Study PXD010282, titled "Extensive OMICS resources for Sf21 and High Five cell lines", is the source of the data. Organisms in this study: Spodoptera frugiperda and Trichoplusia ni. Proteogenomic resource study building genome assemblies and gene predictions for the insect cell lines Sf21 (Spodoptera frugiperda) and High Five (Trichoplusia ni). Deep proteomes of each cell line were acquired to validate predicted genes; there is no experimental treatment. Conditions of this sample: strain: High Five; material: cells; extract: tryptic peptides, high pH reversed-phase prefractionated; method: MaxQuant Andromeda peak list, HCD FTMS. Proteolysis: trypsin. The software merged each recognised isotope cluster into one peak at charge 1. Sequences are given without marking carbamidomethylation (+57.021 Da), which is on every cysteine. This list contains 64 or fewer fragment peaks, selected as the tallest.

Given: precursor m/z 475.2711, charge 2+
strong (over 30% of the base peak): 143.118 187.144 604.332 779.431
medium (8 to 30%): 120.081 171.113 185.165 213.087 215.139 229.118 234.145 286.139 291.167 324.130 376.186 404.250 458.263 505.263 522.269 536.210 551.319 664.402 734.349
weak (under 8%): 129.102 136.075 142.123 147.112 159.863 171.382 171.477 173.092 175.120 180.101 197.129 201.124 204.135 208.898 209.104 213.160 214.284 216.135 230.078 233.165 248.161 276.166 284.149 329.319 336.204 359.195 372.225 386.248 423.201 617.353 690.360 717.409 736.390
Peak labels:
m/z 147.112: y1
m/z 204.135: y2
m/z 291.167: y3
m/z 404.250: y4
m/z 551.319: y5
m/z 276.166: y5++
m/z 664.402: y6
m/z 779.431: y7
m/z 171.113: b2
m/z 286.139: b3
m/z 129.102: y1-H2O
m/z 143.118: a2
m/z 201.124: internal-LS
m/z 229.118: internal-DI
m/z 376.186: internal-DIF
m/z 120.081: immonium F
Rank 1: AVDIFLSGK [99%]
Formula: C44H72N10O13
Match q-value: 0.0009
Protein: glutamate synthase (NADH) (LOC113502498, A0A7E5WIC2)
Position in protein: 2028-2036